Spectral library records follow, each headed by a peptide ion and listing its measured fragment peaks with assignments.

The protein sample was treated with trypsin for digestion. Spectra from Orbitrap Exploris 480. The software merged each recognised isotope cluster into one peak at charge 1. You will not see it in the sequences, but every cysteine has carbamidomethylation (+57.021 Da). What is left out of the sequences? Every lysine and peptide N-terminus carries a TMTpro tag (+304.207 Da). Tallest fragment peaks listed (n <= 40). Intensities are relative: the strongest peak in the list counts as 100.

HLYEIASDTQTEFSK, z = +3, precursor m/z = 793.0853
110.071 (10) immonium H; 120.080 (12) immonium F; 136.076 (16) immonium Y; 159.076 (10); 227.080 (55); 230.113 (11)
230.170 (16); 305.214 (22) whole tag; 348.679 (14); 383.698 (11); 384.199 (12); 388.287 (10)
412.706 (11); 442.272 (14) b1; 451.319 (55) y1; 480.777 (22) b5^2; 517.747 (9); 538.351 (32) y2
555.356 (16) b2; 623.312 (14); 685.419 (24) y3; 694.349 (77); 696.350 (34); 718.421 (12) b3
765.388 (19); 766.389 (23); 767.387 (29); 822.409 (35); 824.410 (17); 847.461 (100) b4
906.447 (33); 915.510 (18) y5; 1031.583 (17) b6; 1036.490 (38); 1052.514 (11); 1053.497 (36)
1104.510 (63); 1122.520 (15); 1196.515 (14); 1214.528 (16)
Conf.: 90%

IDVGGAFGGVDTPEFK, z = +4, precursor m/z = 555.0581
120.080 (96) immonium F; 121.099 (11); 136.075 (6); 199.107 (9) TP internal; 210.025 (8); 217.081 (6) DT internal
227.079 (39); 227.102 (19) PE internal; 230.170 (8); 264.170 (14); 299.697 (7) y2^2; 303.199 (7)
305.214 (14) whole tag; 316.700 (8); 373.219 (6); 373.722 (6); 406.262 (7); 412.744 (9) y4^2
418.297 (16) b1; 451.319 (100) y1; 452.281 (7); 467.257 (6); 508.339 (10); 519.345 (14)
533.324 (45) b2; 564.402 (12); 598.387 (40) y2; 605.392 (6); 635.377 (6); 677.487 (6)
719.401 (9); 727.431 (10) y3; 737.388 (11); 746.435 (38) b5; 817.471 (34) b6; 824.484 (23) y4
863.436 (10); 864.443 (53); 905.513 (34); 1277.605 (51)
Conf.: 99%